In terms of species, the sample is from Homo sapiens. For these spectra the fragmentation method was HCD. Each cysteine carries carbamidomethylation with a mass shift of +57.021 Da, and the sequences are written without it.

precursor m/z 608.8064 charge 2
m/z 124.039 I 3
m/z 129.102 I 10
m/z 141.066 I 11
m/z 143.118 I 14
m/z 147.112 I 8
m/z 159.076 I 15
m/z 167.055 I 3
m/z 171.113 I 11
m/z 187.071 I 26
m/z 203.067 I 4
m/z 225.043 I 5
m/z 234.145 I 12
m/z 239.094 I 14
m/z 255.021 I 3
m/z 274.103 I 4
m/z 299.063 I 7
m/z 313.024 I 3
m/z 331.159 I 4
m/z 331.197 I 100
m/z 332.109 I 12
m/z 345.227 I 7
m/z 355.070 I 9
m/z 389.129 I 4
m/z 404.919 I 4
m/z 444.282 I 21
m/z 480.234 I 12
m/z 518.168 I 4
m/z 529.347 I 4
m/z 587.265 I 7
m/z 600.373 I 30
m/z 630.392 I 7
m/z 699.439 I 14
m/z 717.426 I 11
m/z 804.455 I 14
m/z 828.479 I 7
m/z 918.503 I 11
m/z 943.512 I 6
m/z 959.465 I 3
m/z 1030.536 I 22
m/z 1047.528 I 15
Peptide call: GESDEVGVIPSK
ID confidence: confident, 99%
Also possible: n/a
Modified residues: none
Chemical formula: C51H85N13O21
Calculated mass: 1215.5983 Da
Protein: Disks large homolog 1 (DLG1, Q12959)
Location: 633-644
Species: Homo sapiens
Observed mass: 1215.598 Da
Order taken from the database: G1-E2, G7-V8
Annotated peaks:
129.102  y1-H2O+
147.112  y1+
159.076  a2+
187.071  b2+
203.067  int. SD
234.145  y2+
274.103  b3+
331.197  y3+
332.109  int. ESD
389.129  b4+
444.282  y4+
518.168  b5+
600.373  y6+
699.439  y7+
828.479  y8+
943.512  y9+
1030.536  y10+